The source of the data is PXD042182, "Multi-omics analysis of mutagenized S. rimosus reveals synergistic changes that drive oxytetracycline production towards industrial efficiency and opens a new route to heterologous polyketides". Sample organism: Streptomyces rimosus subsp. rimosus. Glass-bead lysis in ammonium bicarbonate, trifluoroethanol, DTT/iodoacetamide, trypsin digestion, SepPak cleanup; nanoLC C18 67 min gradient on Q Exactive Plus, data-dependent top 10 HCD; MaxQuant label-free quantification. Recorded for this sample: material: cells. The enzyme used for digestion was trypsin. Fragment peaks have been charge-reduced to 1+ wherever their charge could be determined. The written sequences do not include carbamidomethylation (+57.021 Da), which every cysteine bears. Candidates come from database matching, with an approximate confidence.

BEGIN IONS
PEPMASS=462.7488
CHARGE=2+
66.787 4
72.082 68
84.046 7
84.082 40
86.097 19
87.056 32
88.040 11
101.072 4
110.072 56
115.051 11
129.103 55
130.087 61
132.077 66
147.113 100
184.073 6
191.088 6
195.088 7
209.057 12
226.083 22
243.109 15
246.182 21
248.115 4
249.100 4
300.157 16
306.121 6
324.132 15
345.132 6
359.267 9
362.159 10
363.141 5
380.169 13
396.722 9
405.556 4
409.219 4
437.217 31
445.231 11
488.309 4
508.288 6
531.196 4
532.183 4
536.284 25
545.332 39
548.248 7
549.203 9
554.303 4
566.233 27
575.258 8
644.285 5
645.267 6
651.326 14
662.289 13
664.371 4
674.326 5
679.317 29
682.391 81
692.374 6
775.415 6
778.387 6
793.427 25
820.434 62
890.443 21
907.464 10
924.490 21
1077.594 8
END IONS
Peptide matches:
1. NQHGELVK - 99%
Modifications: none | Calculated mass: 923.4825 Da | Precursor error: +0.6 ppm | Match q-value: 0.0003 | Source protein: Peroxiredoxin (SRIMR7_28275, A0ABY3Z6V8) | Protein positions: 16-23 | Species: Streptomyces rimosus | Neutral mass: 923.483 Da
Peaks accounted for:
- y1+, 147.113
- y6+, 682.391
- immonium V, 72.082
- y1-NH3+, 130.087
- immonium H, 110.072
- y1-H2O+, 129.103
- immonium K-NH3, 84.082
- y5+, 545.332
- a1+, 87.056
- int(HGEL), 437.217
- b6+, 679.317
- b5+, 566.233
- y7-NH3+, 793.427
- b2-NH3+, 226.083
- y2+, 246.182
- parent+, 924.490
- immonium L/I, 86.097
- int(GEL), 300.157
- b2+, 243.109
- int(HGE), 324.132
- a6+, 651.326
- b6-NH3+, 662.289
- b3+, 380.169
- b3-H2O+, 362.159
- b5-NH3+, 549.203
- y7-H2O++, 396.722
- y3+, 359.267
- int(HG), 195.088
- immonium E-H2O, 84.046
- int(HGE-H2O), 306.121
- b7+, 778.387
- b3-NH3+, 363.141
- immonium Q, 101.072
- y4+, 488.309